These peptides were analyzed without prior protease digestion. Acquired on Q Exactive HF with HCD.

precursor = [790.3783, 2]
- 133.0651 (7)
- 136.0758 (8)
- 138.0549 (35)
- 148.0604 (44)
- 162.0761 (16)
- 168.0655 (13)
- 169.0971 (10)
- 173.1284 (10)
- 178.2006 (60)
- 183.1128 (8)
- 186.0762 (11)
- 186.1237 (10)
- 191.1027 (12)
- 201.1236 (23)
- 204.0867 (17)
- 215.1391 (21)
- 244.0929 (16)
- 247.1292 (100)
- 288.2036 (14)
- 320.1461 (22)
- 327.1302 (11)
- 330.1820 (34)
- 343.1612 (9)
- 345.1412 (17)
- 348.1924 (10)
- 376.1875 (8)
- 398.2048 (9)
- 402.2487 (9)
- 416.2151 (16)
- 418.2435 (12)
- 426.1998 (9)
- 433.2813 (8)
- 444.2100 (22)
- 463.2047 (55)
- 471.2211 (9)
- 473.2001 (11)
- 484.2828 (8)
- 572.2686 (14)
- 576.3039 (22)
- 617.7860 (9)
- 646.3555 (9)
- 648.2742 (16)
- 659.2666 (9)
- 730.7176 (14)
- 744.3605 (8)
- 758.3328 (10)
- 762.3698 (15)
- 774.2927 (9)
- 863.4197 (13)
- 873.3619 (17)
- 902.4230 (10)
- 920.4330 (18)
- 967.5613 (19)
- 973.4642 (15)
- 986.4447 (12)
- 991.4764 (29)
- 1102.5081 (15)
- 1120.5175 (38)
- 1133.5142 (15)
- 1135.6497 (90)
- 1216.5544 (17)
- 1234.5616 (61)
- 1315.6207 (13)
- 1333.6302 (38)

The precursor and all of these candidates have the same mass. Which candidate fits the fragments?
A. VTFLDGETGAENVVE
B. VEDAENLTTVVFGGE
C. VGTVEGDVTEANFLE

The answer is A, VTFLDGETGAENVVE. Looking at matched b and y ions, we get 12 for A, 2 for B and 1 for C.

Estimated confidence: 99%
Assignments:
mz,ion
247.1292,y2
1234.5616,b12
148.0604,y1
1333.6302,b13
1120.5175,b11
330.1820,b3-H2O
991.4764,b10
201.1236,b2
576.3039,b5
920.4330,b9
1216.5544,b12-H2O
345.1412,GETG internal
244.0929,EN internal
973.4642,b10-H2O
1102.5081,b11-H2O
762.3698,b7
1315.6207,b13-H2O
863.4197,b8
986.4447,y10-H2O
173.1284,a2
348.1924,b3
902.4230,b9-H2O
343.1612,ENV internal
376.1875,FLD internal
183.1128,b2-H2O
744.3605,b7-H2O